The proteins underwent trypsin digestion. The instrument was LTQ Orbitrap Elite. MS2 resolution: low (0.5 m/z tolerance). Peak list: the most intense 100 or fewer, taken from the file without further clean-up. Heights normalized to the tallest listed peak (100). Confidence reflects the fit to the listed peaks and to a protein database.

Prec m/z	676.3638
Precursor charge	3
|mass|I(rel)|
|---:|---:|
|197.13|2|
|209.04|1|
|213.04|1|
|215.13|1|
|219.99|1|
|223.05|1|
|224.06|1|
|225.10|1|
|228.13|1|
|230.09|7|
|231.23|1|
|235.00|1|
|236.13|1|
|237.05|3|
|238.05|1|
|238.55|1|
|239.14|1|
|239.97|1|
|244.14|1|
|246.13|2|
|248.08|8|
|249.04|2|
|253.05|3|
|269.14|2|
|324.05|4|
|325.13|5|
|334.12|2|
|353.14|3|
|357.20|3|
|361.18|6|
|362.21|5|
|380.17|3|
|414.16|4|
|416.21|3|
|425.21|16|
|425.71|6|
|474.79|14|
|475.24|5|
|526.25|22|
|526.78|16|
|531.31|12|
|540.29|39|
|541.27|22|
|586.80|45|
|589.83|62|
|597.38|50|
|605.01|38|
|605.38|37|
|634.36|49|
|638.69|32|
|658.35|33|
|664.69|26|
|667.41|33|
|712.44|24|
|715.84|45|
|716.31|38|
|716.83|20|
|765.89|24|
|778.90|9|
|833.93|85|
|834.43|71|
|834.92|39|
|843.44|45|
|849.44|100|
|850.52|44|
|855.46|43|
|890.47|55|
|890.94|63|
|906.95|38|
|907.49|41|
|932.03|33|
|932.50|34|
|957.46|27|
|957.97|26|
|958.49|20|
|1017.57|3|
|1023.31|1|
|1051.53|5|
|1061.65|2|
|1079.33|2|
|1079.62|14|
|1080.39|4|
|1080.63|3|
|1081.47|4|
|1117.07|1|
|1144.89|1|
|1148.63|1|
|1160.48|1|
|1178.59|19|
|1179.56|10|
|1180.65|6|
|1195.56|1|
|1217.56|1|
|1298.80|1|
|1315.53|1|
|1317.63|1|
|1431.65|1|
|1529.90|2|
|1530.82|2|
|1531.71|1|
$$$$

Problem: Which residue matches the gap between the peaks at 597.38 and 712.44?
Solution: For a gap of 115.06, the match is aspartate (D), with residue mass 115.03.

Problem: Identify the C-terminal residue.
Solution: Residue: lysine (K).

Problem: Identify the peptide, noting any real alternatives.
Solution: ITQAGVRESHVHDVHITK - firm

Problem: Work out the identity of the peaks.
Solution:
- 197.13: b2-H2O
- 230.09: y2-H2O
- 248.08: y2
- 325.13: b3-H2O
- 361.18: y3
- 414.16: b4
- 425.21: y7^2
- 474.79: y8^2
- 531.31: b10-H2O^2
- 540.29: b10^2
- 586.80: y10^2
- 589.83: b11^2
- 597.38: y5
- 605.01: y16^3
- 638.69: y17^3
- 658.35: b12^2
- 712.44: y6
- 715.84: b13^2
- 765.89: b14^2
- 778.90: y13^2
- 833.93: b15^2
- 843.44: y15^2
- 849.44: y7
- 850.52: y7 isotope
- 855.46: b8
- 890.94: b16^2
- 906.95: y16^2
- 932.03: b17-H2O^2
- 957.46: y17^2
- 1079.62: b10
- 1178.59: b11
- 1179.56: b11 isotope
- 1529.90: b14
- 1530.82: b14 isotope

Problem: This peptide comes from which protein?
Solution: Inosine-5'-monophosphate dehydrogenase (guaB, A0A1E7YKA4), residues 463 to 480.

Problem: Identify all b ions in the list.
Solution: b4, b8, b10, b11, b12, b13, b14, b15 and b16.